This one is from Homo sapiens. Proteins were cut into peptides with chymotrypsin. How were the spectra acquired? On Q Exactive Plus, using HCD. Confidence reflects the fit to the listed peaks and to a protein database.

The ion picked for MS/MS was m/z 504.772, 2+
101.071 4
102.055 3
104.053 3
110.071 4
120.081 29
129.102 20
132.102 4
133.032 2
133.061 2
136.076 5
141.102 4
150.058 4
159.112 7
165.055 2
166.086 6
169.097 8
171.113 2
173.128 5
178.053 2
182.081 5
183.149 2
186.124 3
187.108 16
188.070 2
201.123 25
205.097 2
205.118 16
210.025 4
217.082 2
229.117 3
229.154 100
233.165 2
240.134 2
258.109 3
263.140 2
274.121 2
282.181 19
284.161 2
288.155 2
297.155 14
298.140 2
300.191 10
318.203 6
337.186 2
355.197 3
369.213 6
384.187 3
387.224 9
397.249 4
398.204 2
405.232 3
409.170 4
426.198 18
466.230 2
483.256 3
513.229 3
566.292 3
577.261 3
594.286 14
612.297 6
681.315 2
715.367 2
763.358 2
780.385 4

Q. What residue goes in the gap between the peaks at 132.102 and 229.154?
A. The gap equals 97.052 and corresponds to proline (P), which has a residue mass of 97.053.

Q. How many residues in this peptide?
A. Length: 10 residues.

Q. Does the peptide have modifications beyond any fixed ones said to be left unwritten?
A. Modifications to report: none.

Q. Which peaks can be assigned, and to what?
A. 101.071 -> Imm-Q; 102.055 -> Imm-E; 132.102 -> y1; 159.112 -> a2; 169.097 -> b2-H2O; 187.108 -> b2; 229.154 -> y2; 258.109 -> int(QE); 282.181 -> y3-H2O; 284.161 -> b3; 297.155 -> int(PAQ); 298.140 -> int(EPA); 300.191 -> y3; 337.186 -> b4-H2O; 355.197 -> b4; 384.187 -> int(SPAQ); 397.249 -> y4; 426.198 -> int(PAQE); 466.230 -> b5-NH3; 483.256 -> b5; 594.286 -> b6-H2O; 612.297 -> b6; 763.358 -> b8-NH3; 780.385 -> b8

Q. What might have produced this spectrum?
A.
- VSPAQEPAPL (confident, 99%)

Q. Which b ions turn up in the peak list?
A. b2, b3, b4, b5, b6 and b8.

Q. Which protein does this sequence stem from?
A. Calcium/calmodulin-dependent protein kinase type II subunit gamma (CAMK2G, Q13555), residues 351 to 360.